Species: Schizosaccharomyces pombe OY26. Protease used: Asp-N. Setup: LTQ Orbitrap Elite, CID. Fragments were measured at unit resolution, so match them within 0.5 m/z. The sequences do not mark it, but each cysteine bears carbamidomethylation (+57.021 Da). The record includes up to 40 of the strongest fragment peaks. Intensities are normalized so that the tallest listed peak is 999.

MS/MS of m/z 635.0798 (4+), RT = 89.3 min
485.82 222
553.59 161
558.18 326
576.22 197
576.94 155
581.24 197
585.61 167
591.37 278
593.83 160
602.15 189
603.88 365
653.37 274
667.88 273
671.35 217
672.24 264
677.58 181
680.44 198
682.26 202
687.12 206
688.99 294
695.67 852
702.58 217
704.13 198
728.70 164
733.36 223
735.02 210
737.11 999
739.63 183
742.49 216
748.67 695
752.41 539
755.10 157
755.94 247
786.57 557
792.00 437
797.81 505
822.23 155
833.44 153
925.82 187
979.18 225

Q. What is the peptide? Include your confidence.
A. {"DGKTRSLGEQWTLVSGQLKGTFE": "99%"}

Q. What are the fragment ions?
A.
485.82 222 n/a
553.59 161 n/a
558.18 326 b(5)
576.22 197 n/a
576.94 155 n/a
581.24 197 y(5)
585.61 167 n/a
591.37 278 n/a
593.83 160 n/a
602.15 189 n/a
603.88 365 n/a
653.37 274 n/a
667.88 273 n/a
671.35 217 n/a
672.24 264 n/a
677.58 181 n/a
680.44 198 b(12) 2+
682.26 202 n/a
687.12 206 n/a
688.99 294 n/a
695.67 852 b(19) 3+
702.58 217 n/a
704.13 198 n/a
728.70 164 n/a
733.36 223 y(13) 2+
735.02 210 n/a
737.11 999 b(13) 2+
739.63 183 n/a
742.49 216 n/a
748.67 695 b(21) 3+
752.41 539 n/a
755.10 157 n/a
755.94 247 n/a
786.57 557 b(14) 2+
792.00 437 n/a
797.81 505 y(14) 2+ or b(22) 3+
822.23 155 n/a
833.44 153 n/a
925.82 187 n/a
979.18 225 b(18) 2+

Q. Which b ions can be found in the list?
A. b5, b12, b13, b14, b18, b19 and b21.

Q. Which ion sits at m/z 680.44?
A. The ion at m/z 680.44 is b(12) 2+, corresponding to the first 12 residues (DGKTRSLGEQWT), charge 2+.

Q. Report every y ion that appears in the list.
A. y5 and y13.